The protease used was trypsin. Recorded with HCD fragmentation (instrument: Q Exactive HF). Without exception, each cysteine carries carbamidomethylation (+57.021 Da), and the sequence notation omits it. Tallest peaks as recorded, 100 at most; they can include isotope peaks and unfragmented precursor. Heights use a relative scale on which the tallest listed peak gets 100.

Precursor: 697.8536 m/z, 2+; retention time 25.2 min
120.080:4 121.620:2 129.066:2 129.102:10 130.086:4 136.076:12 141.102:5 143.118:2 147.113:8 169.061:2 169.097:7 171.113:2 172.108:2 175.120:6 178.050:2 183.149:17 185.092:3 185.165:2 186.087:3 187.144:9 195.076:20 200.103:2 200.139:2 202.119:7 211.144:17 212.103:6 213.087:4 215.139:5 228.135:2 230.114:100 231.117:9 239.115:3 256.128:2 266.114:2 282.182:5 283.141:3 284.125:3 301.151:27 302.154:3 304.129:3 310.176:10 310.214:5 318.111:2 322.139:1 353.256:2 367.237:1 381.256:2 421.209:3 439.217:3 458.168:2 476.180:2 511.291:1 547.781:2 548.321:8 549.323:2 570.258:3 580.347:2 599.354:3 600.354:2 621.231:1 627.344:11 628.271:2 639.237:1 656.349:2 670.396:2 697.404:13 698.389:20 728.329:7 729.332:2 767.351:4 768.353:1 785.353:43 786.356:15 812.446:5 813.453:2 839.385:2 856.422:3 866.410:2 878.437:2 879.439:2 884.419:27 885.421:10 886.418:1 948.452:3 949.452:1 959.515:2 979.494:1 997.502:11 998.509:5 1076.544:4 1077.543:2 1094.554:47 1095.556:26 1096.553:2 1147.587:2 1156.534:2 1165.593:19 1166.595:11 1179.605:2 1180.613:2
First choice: TQAPLVGTGMEYK
Confidence: 99%
Modified residues: none | Theoretical neutral mass: 1393.6912 Da | Backbone bonds with an ion: 10 of 12 | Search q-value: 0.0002 | Observed mass: 1393.693 Da
Fragment annotation:
230.11 b2+
1094.55 y10+
785.35 y7+
301.15 b3+
884.42 y8+
1095.56 y10+ isotope
1165.59 y11+
183.15 internal PL-CO
211.14 internal PL
786.36 y7+ isotope
136.08 immonium Y
1166.60 y11+ isotope
997.50 y9+
129.10 y1-H2O+
885.42 y8+ isotope
310.18 y2+
231.12 b2+ isotope
147.11 y1+
728.33 y6+
202.12 a2+
169.10 internal AP
212.10 b2-H2O+
282.18 internal APL
141.10 internal AP-CO
998.51 y9+ isotope
310.21 internal PLV
213.09 b2-NH3+
130.09 y1-NH3+
1076.54 y10-H2O+
284.13 b3-NH3+
439.22 y3+
421.21 y3-H2O+
570.26 y4+
302.15 b3+ isotope
283.14 b3-H2O+
1096.55 y10+ 2nd isotope
729.33 y6+ isotope
866.41 y8-H2O+
200.10 internal QA
1147.59 y11-H2O+
1077.54 y10-H2O+ isotope
172.11 internal QA-CO
547.78 y10++
318.11 internal GME
886.42 y8+ 2nd isotope
979.49 y9-H2O+
511.29 b5+
367.24 internal PLVG